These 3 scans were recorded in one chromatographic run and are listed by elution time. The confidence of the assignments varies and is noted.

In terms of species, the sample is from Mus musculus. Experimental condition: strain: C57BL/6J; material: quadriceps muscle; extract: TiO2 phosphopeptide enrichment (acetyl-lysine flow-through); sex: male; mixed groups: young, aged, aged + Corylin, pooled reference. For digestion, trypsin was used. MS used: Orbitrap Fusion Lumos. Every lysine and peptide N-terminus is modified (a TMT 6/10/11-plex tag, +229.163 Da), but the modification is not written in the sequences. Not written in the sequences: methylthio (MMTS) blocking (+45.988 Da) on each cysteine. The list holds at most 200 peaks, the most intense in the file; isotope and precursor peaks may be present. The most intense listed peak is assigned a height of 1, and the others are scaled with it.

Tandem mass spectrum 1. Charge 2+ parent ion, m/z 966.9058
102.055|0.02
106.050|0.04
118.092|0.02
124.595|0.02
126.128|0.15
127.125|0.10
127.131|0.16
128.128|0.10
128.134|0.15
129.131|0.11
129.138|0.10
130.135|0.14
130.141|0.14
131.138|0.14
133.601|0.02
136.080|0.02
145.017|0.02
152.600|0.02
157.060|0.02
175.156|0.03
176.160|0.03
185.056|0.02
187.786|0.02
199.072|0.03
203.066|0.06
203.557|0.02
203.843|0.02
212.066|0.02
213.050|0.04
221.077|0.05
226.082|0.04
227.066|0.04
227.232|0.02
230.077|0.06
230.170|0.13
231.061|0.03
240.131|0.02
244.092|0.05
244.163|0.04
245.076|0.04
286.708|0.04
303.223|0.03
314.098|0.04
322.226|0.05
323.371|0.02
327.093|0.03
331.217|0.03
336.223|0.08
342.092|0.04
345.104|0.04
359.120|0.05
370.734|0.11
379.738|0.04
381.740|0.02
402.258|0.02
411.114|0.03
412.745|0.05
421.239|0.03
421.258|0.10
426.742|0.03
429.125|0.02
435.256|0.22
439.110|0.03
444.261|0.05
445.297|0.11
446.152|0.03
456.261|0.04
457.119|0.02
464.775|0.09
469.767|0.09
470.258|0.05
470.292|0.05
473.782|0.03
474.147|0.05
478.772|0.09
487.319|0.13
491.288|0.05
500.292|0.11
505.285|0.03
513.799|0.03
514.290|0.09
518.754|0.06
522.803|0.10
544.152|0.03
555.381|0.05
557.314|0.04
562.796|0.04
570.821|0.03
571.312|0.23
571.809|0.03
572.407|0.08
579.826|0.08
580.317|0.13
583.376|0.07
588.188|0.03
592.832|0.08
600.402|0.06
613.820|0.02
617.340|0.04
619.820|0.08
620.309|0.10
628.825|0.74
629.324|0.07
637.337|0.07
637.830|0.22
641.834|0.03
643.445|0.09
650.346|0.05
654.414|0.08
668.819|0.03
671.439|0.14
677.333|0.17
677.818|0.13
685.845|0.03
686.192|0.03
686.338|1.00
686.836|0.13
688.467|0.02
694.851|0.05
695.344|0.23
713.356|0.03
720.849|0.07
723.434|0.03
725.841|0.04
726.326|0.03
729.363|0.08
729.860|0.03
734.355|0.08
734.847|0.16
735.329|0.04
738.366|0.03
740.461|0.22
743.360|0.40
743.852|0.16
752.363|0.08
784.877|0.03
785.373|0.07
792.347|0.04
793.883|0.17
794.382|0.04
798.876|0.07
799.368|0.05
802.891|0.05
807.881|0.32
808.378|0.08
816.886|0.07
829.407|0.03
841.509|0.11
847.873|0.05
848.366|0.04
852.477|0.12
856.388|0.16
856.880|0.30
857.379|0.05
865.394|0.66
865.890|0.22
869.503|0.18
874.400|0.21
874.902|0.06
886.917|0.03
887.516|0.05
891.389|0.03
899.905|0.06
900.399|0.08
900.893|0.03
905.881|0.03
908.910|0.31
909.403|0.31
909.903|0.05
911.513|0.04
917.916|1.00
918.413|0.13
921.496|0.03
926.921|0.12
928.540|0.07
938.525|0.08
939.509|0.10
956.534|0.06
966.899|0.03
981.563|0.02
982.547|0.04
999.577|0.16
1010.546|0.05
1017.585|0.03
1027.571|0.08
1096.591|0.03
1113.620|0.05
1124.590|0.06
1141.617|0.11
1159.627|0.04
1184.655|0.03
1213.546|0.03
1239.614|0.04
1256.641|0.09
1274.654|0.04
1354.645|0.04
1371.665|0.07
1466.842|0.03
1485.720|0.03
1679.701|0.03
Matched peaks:
* 106.05 = y1 +S
* 221.08 = y2 +D
* 331.22 = b1 +T
* 487.32 = b2 +R
* 600.40 = b3 +L
* 671.44 = b4 +A
* 887.52 = b6 +SE
* 620.31 = b9 2+ +S[Phospho]AN
* 677.82 = b10 2+ +D
* 735.33 = b11 2+ +D
* 792.35 = b12 2+ +N
* 856.88 = b13 2+ +E
* 203.07 = y2-H2O
* 446.15 = y4-H2O
* 470.29 = b2-NH3
* 583.38 = b3-NH3
* 654.41 = b4-NH3
* 740.46 = b5-H2O
* 869.50 = b6-H2O
* 956.53 = b7-H3PO4
* 478.77 = b7-H3PO4 2+
* 518.75 = b7-H2O 2+
* 1027.57 = b8-H3PO4
* 514.29 = b8-H3PO4 2+
* 1141.62 = b9-H3PO4
* 571.31 = b9-H3PO4 2+
* 1256.64 = b10-H3PO4
* 628.83 = b10-H3PO4 2+
* 1371.67 = b11-H3PO4
* 686.34 = b11-H3PO4 2+
* 726.33 = b11-H2O 2+
* 1485.72 = b12-H3PO4
* 743.36 = b12-H3PO4 2+
* 807.88 = b13-H3PO4 2+
* 847.87 = b13-H2O 2+
* 865.39 = b14-H3PO4 2+
* 905.88 = b14-NH3 2+
* 303.22 = a1
* 572.41 = a3
* 643.45 = a4
* 917.92 = parent-H3PO4 2+
* 226.08 = internal NE-H2O
* 227.07 = internal ED-H2O
* 230.08 = internal ND
* 231.06 = internal DD
* 244.09 = internal NE
* 245.08 = internal ED
* 345.10 = internal NDD
* 359.12 = internal DNE
* 474.15 = internal DDNE
* 102.06 = immonium E
* 230.17 = cleaved tag
* 126.13 = tag reporter
* 127.13 = tag reporter
* 127.13 = tag reporter
* 128.13 = tag reporter
* 128.13 = tag reporter
* 129.13 = tag reporter
* 129.14 = tag reporter
* 130.14 = tag reporter
* 130.14 = tag reporter
* 131.14 = tag reporter
* 571.81 = b9-H3PO4 2+ iso1
* 629.32 = b10-H3PO4 2+ iso1
* 686.84 = b11-H3PO4 2+ iso1
* 808.38 = b13-H3PO4 2+ iso1
* 857.38 = b13 2+ iso1
* 865.89 = b14-H3PO4 2+ iso1
* 918.41 = parent-H3PO4 2+ iso1
Possible identities:
  TRLASES[Phospho]ANDDNEDS (55%)
  TRLAS[Phospho]ESANDDNEDS (45%)
Protein match: Hepatoma-derived growth factor-related protein 2 (Hdgfl2, Q3UMU9); Position in protein: 655-669

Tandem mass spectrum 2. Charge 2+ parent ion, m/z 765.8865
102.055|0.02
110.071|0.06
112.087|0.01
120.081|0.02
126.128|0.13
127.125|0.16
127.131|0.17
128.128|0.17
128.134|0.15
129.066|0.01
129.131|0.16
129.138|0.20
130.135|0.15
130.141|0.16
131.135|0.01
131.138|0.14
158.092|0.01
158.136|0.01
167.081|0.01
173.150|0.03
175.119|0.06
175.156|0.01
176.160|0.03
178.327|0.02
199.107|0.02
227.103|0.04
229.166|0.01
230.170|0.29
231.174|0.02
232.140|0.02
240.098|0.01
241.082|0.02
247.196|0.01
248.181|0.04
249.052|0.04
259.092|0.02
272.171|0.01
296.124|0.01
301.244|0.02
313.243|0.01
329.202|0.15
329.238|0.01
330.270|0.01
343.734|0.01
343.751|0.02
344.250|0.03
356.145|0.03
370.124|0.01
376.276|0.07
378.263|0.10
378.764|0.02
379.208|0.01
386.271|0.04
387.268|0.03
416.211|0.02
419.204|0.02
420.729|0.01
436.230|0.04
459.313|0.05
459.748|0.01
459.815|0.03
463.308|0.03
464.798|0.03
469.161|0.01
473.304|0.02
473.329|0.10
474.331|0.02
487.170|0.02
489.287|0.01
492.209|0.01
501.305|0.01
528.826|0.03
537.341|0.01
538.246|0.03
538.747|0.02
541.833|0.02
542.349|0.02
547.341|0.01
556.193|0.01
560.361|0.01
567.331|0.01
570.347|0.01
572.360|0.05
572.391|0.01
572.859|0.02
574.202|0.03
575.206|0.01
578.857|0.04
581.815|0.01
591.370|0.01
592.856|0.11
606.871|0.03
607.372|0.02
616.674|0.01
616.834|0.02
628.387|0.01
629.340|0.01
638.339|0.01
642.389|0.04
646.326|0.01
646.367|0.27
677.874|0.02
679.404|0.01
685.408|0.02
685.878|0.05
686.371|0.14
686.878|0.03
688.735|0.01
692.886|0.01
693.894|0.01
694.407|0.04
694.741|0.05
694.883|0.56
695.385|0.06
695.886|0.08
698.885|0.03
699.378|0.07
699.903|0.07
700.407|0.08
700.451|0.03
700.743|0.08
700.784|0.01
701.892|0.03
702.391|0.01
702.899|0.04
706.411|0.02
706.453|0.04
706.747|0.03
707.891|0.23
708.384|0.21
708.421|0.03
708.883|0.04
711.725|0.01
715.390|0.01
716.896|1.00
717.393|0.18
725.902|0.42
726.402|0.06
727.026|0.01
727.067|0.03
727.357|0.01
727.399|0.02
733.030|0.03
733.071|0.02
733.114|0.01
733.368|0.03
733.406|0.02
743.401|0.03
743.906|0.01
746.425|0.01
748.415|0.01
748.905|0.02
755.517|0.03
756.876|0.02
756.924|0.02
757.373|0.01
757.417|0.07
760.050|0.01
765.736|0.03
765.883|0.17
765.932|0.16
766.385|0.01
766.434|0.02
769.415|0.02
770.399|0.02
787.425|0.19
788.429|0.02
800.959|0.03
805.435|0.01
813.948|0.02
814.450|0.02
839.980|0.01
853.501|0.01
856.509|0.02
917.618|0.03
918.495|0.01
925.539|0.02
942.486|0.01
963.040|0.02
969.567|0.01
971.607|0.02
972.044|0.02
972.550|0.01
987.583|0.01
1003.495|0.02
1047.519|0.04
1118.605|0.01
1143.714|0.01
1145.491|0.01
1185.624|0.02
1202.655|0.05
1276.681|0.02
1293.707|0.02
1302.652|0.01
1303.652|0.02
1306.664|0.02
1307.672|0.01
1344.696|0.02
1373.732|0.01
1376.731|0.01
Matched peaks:
* 175.12 = y1 +R
* 232.14 = y2 +G
* 379.21 = y3 +F
* 436.23 = y4 +G
* 646.37 = y6 +PL
* 733.41 = y7 +S
* 1145.49 = y11
* 386.27 = b1 +R
* 473.30 = b2 +S
* 158.09 = y1-NH3
* 419.20 = y4-NH3
* 629.34 = y6-NH3
* 715.39 = y7-H2O
* 1047.52 = y11-H3PO4
* 787.43 = b6-H3PO4
* 716.90 = parent-H3PO4 2+
* 756.88 = parent-H2O 2+
* 765.88 = parent 2+
* 112.09 = immonium R-NH3
* 120.08 = immonium F
* 230.17 = cleaved tag
* 126.13 = tag reporter
* 127.13 = tag reporter
* 127.13 = tag reporter
* 128.13 = tag reporter
* 128.13 = tag reporter
* 129.13 = tag reporter
* 129.14 = tag reporter
* 130.14 = tag reporter
* 130.14 = tag reporter
* 131.14 = tag reporter
* 131.14 = tag reporter
* 231.17 = cleaved tag iso1
* 717.39 = parent-H3PO4 2+ iso1
* 757.37 = parent-H2O 2+ iso1
* 766.39 = parent 2+ iso1
* 788.43 = b6-H3PO4 iso1
Possible identities:
  RSGS[Phospho]TSPLGFGR (40%)
  RSGSTS[Phospho]PLGFGR (25%)
  RSGST[Phospho]SPLGFGR (25%)
  RS[Phospho]GSTSPLGFGR (5%)
Protein match: Serine/threonine-protein kinase (Ulk1, Q6PB82); Position in protein: 464-475

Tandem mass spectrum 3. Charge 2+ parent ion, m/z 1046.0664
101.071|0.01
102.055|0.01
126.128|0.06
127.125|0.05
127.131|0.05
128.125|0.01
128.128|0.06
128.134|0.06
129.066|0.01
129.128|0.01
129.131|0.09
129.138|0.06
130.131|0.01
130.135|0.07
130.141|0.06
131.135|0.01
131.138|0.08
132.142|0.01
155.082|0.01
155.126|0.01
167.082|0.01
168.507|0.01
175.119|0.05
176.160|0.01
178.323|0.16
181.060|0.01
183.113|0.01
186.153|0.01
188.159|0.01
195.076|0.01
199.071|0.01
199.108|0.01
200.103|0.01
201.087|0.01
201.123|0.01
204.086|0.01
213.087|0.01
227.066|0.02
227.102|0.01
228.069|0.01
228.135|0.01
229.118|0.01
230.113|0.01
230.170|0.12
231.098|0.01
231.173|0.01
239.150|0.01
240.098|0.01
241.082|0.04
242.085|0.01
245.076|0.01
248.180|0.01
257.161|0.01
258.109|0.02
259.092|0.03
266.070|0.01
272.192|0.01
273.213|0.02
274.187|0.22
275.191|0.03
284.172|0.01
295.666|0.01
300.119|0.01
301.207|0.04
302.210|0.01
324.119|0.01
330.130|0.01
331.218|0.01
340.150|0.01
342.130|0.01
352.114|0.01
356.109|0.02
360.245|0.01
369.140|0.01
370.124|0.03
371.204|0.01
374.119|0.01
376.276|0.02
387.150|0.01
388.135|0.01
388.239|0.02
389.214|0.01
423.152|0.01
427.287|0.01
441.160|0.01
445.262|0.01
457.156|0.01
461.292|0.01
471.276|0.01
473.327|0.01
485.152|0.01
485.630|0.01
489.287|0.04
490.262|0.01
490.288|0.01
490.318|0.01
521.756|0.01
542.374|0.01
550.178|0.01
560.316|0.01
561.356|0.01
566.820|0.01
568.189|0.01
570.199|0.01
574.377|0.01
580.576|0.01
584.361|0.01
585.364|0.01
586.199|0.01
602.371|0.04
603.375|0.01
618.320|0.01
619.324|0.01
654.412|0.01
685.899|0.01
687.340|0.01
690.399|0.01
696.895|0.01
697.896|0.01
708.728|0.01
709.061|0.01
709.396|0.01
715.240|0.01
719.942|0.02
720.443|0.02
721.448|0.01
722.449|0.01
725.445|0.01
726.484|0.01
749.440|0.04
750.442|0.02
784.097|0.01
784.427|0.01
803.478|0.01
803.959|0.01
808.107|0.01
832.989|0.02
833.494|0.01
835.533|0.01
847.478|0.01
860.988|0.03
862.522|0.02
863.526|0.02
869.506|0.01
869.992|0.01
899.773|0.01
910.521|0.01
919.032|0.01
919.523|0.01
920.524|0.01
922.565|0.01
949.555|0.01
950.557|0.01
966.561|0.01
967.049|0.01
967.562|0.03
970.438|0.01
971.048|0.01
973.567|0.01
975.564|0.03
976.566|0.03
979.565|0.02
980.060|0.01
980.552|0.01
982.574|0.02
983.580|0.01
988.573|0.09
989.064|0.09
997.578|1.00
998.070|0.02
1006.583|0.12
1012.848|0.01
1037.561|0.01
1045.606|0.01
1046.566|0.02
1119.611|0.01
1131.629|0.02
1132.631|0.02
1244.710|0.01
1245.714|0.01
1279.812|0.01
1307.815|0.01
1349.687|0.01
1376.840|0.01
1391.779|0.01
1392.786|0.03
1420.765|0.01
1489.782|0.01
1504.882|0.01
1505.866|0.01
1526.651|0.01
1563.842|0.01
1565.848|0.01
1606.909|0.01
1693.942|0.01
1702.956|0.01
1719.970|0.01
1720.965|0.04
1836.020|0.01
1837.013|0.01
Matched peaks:
* 175.12 = y1 +R
* 274.19 = y2 +V
* 389.21 = y3 +D
* 490.26 = y4 +T
* 618.32 = y5 +Q
* 301.21 = b1 +A
* 388.24 = b2 +S
* 489.29 = b3 +T
* 602.37 = b4 +I
* 749.44 = b5 +F
* 862.52 = b6 +L
* 949.56 = b7 +S
* 257.16 = y2-NH3
* 371.20 = y3-H2O
* 687.34 = y6-H3PO4
* 1131.63 = y8-H3PO4
* 1244.71 = y9-H3PO4
* 1391.78 = y10-H3PO4
* 471.28 = b3-H2O
* 584.36 = b4-H2O
* 1719.97 = b12-H3PO4
* 273.21 = a1
* 360.25 = a2
* 461.29 = a3
* 574.38 = a4
* 721.45 = a5
* 1037.56 = parent-NH3 2+
* 101.07 = immonium Q
* 230.17 = cleaved tag
* 126.13 = tag reporter
* 127.13 = tag reporter
* 127.13 = tag reporter
* 128.13 = tag reporter
* 128.13 = tag reporter
* 128.13 = tag reporter
* 129.13 = tag reporter
* 129.13 = tag reporter
* 129.14 = tag reporter
* 130.13 = tag reporter
* 130.14 = tag reporter
* 130.14 = tag reporter
* 131.14 = tag reporter
* 131.14 = tag reporter
* 132.14 = tag reporter iso1
* 231.17 = cleaved tag iso1
* 275.19 = y2 iso1
* 302.21 = b1 iso1
* 490.29 = b3 iso1
* 585.36 = b4-H2O iso1
* 603.38 = b4 iso1
* 619.32 = y5 iso1
* 722.45 = a5 iso1
* 750.44 = b5 iso1
* 863.53 = b6 iso1
* 1132.63 = y8-H3PO4 iso1
* 1245.71 = y9-H3PO4 iso1
Possible identities:
  ASTIFLSKS[Phospho]QTDVR (80%)
  ASTIFLS[Phospho]KSQTDVR (15%)